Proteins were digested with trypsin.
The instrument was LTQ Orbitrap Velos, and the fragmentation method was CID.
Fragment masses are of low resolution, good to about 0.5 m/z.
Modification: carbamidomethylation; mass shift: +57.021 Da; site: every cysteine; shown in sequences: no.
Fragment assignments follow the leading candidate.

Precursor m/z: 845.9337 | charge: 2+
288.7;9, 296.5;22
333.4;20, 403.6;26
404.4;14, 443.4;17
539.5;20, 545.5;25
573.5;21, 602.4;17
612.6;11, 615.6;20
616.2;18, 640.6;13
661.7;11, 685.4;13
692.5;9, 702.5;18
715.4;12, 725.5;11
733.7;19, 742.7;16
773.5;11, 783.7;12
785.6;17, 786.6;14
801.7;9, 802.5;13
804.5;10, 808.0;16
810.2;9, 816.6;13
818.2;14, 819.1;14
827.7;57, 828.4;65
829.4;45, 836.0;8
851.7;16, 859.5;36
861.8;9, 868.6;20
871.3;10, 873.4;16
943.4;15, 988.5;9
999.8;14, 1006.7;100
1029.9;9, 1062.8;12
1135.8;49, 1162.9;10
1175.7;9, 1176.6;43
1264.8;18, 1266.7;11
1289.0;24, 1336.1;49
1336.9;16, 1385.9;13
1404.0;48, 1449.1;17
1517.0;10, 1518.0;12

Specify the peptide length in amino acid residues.
14 amino acid residues.

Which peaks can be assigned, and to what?
1006.7 is y8, 1135.8 is y9, 1336.1 is y11, 1404.0 is b12, 859.5 is y7, 403.6 is y3, 1289.0 is b11, 615.6 is y5, 1264.8 is y10, 1449.1 is y12, 685.4 is b6, 1385.9 is b12-H2O, 1518.0 is b13 isotope, 1517.0 is b13, 1175.7 is b10

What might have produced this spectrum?
LEIAEEFDEVIDLR (0.99)